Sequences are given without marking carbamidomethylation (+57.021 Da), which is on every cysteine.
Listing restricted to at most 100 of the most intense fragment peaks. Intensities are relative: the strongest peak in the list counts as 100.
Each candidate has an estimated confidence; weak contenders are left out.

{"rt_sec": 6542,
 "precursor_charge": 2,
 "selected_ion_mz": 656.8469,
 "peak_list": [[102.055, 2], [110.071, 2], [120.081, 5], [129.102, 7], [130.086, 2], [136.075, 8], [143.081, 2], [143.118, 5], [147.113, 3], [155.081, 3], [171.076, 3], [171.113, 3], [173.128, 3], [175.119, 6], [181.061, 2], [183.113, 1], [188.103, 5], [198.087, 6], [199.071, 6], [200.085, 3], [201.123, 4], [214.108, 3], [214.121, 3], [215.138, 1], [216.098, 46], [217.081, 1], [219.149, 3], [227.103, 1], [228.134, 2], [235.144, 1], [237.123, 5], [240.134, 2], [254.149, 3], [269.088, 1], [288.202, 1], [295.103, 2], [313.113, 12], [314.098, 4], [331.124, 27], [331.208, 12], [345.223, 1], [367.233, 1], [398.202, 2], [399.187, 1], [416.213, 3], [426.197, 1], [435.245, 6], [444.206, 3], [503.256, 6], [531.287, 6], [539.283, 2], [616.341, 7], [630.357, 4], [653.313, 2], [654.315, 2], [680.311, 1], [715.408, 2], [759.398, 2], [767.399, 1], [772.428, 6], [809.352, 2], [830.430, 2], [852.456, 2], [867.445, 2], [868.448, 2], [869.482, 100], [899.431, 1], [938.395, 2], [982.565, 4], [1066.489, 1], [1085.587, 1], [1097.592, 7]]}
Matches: not identified
Neutral mass: 1311.679 Da

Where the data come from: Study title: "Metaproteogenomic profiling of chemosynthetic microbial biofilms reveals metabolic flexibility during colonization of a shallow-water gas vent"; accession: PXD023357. Experimental condition: organism: microbial mat metagenome (Epsilon- and Gammaproteobacteria); material: filamentous microbial biofilm; setting: shallow-water marine gas vent, about 3 m depth; extract: total protein, Laemmli buffer and urea, in-gel trypsin digest; method: label-free nanoLC-MS/MS, C18, Q Exactive HF, data-dependent acquisition. The proteins underwent trypsin digestion.